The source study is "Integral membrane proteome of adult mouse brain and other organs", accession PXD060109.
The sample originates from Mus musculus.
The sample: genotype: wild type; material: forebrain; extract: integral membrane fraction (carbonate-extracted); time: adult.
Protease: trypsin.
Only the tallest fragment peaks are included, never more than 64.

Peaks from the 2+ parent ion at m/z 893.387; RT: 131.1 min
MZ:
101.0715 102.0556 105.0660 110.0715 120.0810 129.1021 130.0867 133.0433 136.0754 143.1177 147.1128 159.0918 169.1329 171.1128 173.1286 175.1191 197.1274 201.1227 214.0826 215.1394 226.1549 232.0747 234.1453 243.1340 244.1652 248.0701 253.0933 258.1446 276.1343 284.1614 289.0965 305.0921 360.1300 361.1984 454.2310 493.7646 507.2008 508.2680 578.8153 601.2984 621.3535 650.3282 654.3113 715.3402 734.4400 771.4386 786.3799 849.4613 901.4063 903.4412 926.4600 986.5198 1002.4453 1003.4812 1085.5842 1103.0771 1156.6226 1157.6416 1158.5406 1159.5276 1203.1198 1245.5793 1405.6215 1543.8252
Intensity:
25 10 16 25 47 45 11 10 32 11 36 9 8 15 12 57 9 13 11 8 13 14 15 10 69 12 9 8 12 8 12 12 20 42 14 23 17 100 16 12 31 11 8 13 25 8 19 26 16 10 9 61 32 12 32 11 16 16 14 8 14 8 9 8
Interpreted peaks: 175.1191 is y1 | 361.1984 is y2 | 508.2680 is y3 | 621.3535 is y4 | 734.4400 is y5 | 849.4613 is y6 | 986.5198 is y7 | 493.7646 is y7²⁺ | 1085.5842 is y8 | 1156.6226 is y9 | 578.8153 is y9²⁺ | 654.3113 is y10²⁺ | 248.0701 is b2 | 305.0921 is b3 | 143.1177 is internal-AV-CO | 171.1128 is internal-AV | 253.0933 is internal-HD | 110.0715 is Imm-H | 120.0810 is Imm-F | 133.0433 is Imm-C(cam) | 159.0918 is Imm-W
Best match: SC[Carbamidomethyl]GSSC[Trioxidation]AVHDLIFWR (highly likely, 90%)
Protein: Isoform 3 of Reticulon-3 (Rtn3, Q9ES97-3) | Taxon: Mus musculus | Observed mass: 1784.759 Da | Order not fixed by the main ion series: S1-C2